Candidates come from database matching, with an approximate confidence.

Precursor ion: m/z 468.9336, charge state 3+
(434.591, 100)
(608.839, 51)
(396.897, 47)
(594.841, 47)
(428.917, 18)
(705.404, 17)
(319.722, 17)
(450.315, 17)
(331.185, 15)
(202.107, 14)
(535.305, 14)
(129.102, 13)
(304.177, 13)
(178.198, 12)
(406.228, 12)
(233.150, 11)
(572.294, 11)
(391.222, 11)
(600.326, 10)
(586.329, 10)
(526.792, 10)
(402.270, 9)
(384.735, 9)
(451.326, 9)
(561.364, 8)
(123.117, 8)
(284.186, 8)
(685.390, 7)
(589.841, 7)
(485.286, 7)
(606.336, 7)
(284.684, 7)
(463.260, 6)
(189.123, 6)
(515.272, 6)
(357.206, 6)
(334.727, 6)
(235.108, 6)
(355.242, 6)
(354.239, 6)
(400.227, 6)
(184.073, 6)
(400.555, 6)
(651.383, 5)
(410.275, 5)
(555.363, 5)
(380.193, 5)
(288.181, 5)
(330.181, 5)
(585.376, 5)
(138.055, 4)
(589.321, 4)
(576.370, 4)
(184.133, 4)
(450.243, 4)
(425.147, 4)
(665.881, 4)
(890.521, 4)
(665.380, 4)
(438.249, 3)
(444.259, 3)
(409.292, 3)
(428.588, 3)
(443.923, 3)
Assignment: RFPNGKVRNFLG (0.99)
Modified residues: none; Molecular formula: C64H101N21O15; Intensity explained: 23%; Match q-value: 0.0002; Taxon: Physcomitrium patens; Measured neutral mass: 1403.779 Da; Order not fixed by the main ion series: R1-F2, P3-N4, R8-N9
Explained peaks: 189.123: y2, 304.177: b2, 463.260: p-NH3^3, 515.272: b4, 526.792: b9-NH3^2, 535.305: b9^2, 572.294: b5, 600.326: b10-NH3^2, 606.336: y5, 608.839: b10^2, 665.380: b11^2, 665.881: b11^2+i, 705.404: y6, 890.521: y8

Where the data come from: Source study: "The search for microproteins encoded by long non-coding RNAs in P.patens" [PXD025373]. The biological material was derived from Physcomitrium patens. No protease digestion was performed before the peptides were measured. These are HCD spectra acquired on Q Exactive HF.